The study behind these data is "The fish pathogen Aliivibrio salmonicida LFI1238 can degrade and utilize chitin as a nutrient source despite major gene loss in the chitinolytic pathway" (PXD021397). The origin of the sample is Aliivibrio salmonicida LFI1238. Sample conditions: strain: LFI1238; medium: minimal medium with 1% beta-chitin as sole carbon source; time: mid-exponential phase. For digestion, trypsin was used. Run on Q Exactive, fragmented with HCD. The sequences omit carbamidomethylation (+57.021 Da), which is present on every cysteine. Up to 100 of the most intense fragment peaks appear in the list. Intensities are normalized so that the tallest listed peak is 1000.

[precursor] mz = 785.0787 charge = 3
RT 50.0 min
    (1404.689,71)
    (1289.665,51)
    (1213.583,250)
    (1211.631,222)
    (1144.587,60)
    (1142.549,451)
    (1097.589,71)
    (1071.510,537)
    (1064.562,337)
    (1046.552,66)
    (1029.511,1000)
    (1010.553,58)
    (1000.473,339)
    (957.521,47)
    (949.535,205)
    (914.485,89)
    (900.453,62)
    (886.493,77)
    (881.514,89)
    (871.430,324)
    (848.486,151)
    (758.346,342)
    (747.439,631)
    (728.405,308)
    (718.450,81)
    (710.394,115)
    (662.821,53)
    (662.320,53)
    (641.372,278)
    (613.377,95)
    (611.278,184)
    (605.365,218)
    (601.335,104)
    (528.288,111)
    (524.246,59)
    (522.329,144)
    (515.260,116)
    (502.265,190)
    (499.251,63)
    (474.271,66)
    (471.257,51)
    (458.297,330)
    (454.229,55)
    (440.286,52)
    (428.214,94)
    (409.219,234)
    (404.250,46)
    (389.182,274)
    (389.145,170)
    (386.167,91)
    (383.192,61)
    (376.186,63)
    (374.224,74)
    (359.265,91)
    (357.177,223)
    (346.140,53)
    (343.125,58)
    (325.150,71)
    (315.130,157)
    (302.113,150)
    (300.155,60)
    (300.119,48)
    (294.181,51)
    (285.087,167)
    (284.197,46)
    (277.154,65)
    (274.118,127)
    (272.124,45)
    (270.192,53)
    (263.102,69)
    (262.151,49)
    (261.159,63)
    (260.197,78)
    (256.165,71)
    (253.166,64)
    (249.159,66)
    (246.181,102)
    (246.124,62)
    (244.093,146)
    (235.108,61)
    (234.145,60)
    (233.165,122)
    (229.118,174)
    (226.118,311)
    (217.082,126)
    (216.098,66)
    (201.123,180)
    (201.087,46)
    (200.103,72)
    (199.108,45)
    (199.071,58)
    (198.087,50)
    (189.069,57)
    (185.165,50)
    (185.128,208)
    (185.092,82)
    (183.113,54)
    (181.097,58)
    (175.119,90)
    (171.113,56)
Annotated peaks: 246.181 y2, 359.265 y3, 522.329 y4, 747.439 y6, 374.224 y6^2+, 848.486 y7, 949.535 y8, 1064.562 y9, 1211.631 y10, 270.192 b2, 528.288 b5, 641.372 b6, 728.405 b7, 914.485 b8, 1029.511 b9, 515.260 b9^2+, 1289.665 b11, 1404.689 b12, 1046.552 y9-H2O, 253.166 b2-NH3, 710.394 b7-H2O, 613.377 a6, 886.493 a8, 300.155 int(TTP), 376.186 int(DLF), 389.145 int(SWD), 389.182 int(PQY), 428.214 int(TTPQ), 502.265 int(PQYL), 601.335 int(PQYLV)
First choice: IRGNSLSWDLFDTTPQYLVK (99%)
Monoisotopic mass: 2352.2114 Da
Bonds covered: 14 of 19
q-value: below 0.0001
Source protein: Exported protein (VSAL_I2387, B6EJU0)
Location: 200-219